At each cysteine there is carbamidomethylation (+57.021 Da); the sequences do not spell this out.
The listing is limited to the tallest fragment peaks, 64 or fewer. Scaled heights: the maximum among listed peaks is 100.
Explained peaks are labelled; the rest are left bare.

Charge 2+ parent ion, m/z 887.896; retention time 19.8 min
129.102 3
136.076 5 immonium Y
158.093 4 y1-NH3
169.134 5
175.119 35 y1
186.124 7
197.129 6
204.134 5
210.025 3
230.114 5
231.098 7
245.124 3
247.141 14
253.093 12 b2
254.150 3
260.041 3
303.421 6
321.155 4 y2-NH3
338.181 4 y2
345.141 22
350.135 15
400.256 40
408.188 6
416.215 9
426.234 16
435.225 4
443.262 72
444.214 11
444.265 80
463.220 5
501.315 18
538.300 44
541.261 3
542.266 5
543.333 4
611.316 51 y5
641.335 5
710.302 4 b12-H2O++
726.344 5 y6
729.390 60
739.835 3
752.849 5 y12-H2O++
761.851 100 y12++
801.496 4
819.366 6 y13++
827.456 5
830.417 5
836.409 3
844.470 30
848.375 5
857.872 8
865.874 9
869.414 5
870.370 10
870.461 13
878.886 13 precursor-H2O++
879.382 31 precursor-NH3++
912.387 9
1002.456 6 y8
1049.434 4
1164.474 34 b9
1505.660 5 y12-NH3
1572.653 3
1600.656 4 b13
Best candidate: HDSYNRFEDATTYR (prob. 0.99)
Modified residues: none
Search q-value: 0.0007
Organism: Candidatus Nitrospira
Precursor neutral mass: 1773.777 Da
Order taken from the database: S3-R6, F7-E8, A10-T12

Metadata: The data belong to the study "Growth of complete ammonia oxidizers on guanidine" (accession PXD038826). The biological material was derived from Candidatus Nitrospira inopinata. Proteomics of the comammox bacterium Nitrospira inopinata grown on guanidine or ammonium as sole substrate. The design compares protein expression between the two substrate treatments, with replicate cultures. The proteins underwent trypsin digestion. Recorded with HCD fragmentation (instrument: Q Exactive HF).